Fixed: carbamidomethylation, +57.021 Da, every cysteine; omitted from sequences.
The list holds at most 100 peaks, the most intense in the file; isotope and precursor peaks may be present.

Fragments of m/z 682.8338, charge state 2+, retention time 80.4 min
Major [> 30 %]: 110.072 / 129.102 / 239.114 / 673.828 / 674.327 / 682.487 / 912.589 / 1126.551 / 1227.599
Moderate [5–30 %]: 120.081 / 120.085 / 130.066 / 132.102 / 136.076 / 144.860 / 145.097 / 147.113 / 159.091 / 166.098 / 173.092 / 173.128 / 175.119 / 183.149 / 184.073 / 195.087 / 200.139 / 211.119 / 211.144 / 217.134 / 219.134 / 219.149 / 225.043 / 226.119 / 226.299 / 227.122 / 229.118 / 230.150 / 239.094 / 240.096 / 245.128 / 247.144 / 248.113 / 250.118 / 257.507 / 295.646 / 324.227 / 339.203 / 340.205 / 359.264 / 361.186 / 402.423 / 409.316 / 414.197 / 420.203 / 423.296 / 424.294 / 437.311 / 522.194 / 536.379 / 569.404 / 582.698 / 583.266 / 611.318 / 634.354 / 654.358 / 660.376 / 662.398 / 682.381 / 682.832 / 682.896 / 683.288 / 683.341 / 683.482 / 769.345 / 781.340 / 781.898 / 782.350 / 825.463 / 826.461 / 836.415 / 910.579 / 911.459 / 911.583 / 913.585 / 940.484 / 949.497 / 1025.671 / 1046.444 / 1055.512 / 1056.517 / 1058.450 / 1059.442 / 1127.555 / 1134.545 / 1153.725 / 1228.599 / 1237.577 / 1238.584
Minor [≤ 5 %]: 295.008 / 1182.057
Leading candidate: HTADDYFNILR (0.99)
Bond coverage: 7 of 10
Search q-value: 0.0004
Species: Phaffia rhodozyma
Neutral mass: 1363.653 Da
Residues whose order the peaks leave open: F7-L10
Peak labels: 110.072 [imm(H)], 120.081 [imm(F)], 136.076 [imm(Y)], 175.119 [y1], 211.119 [a2], 239.114 [b2], 522.194 [b5-H2O], 662.398 [y5], 673.828 [precursor-H2O(2+)], 674.327 [precursor-H2O(2+) 13C], 682.832 [precursor(2+)], 825.463 [y6], 826.461 [y6 13C], 940.484 [y7], 1055.512 [y8], 1056.517 [y8 13C], 1126.551 [y9], 1127.555 [y9 13C], 1227.599 [y10], 1228.599 [y10 13C]

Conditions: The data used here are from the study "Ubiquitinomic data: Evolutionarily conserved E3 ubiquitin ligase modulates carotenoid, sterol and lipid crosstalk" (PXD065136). Sample species: Phaffia rhodozyma. Protein cleavage by trypsin. Acquisition details: instrument Q Exactive HF-X, fragmentation HCD.